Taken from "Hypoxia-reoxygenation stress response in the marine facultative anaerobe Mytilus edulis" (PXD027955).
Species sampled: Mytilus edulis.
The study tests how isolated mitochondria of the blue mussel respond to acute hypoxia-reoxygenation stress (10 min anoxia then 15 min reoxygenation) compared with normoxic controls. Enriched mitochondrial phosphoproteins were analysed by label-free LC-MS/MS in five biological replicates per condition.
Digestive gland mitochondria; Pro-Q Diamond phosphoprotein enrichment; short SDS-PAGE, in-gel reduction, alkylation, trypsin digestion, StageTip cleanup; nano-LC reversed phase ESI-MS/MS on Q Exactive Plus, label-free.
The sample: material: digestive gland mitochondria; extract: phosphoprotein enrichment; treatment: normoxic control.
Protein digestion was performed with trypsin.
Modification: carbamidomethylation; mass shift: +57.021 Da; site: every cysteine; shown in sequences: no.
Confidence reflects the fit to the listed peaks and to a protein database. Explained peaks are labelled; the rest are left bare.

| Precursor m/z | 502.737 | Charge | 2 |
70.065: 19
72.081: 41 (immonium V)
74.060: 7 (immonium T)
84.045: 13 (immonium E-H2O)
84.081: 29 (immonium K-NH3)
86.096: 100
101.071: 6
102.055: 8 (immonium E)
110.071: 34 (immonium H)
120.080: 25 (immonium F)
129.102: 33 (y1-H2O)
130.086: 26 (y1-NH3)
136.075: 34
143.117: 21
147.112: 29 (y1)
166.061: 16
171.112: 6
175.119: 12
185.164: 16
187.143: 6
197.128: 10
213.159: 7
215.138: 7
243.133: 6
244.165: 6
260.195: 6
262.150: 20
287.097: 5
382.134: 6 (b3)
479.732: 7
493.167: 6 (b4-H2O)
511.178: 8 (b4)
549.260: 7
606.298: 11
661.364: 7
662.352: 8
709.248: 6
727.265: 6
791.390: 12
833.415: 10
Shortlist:
- HDEEVFTK	very weak
- HDEEFISK	very weak